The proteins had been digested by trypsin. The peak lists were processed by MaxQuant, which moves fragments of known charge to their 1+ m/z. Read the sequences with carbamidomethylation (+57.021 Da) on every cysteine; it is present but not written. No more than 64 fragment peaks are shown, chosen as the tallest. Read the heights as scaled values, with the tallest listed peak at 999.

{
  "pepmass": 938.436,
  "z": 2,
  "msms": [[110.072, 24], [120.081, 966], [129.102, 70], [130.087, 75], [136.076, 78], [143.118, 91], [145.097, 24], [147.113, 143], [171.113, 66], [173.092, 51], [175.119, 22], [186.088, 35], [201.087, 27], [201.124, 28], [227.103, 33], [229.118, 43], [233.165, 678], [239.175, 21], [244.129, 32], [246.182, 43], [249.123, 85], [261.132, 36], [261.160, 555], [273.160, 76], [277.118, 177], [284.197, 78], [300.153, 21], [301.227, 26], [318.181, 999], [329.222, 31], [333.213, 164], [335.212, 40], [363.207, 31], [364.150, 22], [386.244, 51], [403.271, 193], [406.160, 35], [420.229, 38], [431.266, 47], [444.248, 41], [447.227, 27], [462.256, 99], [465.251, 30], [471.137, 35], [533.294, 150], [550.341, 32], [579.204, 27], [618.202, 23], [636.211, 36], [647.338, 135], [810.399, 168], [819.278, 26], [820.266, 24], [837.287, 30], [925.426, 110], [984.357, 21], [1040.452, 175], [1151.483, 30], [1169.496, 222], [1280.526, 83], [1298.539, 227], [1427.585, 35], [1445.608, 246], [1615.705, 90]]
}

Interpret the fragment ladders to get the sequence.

The uncharged mass of the precursor at m/z 938.436 (2+) is 1874.857 Da.

y fragments, read from the C-terminus, starting with one water and one proton (19.018):
y1 147.113: +128.095 = K
y2 246.182: +99.069 = V
y3 333.213: +87.031 = S
y4 462.256: +129.043 = E
y5 533.294: +71.038 = A
y6 647.338: +114.044 = N
y7 810.399: +163.061 = Y
y8 925.426: +115.027 = D
y9 1040.452: +115.026 = D
y10 1169.496: +129.044 = E
y11 1298.539: +129.043 = E
y12 1445.608: +147.069 = F
y14 1615.705: +170.097 = a gap that fits A + V, or G + L/I (order open)
Taking the last y ion from MH+ leaves 260.16 = a gap that fits F + L/I (order open)

b ions read from the N-terminal end; the starting point is a proton (1.007):
b2 261.160: +260.153 = a gap that fits F + L/I (order open)
b3 318.181: +57.021 = G
b4 431.266: +113.085 = L/I

Putting the steps together: (260.153 Da)GLFEEDDYNAESVK. This is not a full sequence. Any L could be I.

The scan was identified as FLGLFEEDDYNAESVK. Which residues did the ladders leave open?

260.153: FL, 260.152 by calculation
The peptide's calculated mass is 1874.857 Da.

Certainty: high, 99%
Assigned peaks:
120.081 Imm-F
129.102 y1-H2O
130.087 y1-NH3
136.076 Imm-Y
143.118 LG-CO internal
147.113 y1
171.113 LG internal
173.092 AE-CO internal
186.088 NA internal
201.087 AE internal
233.165 a2
246.182 y2
249.123 FE-CO internal
261.160 b2
277.118 FE internal
284.197 LGL internal
318.181 b3
333.213 y3
403.271 a4
406.160 FEE internal
431.266 b4
444.248 y4-H2O
447.227 GLFE internal
462.256 y4
533.294 y5
647.338 y6
810.399 y7
925.426 y8
1040.452 y9
1151.483 y10-H2O
1169.496 y10
1280.526 y11-H2O
1298.539 y11
1427.585 y12-H2O
1445.608 y12
1615.705 y14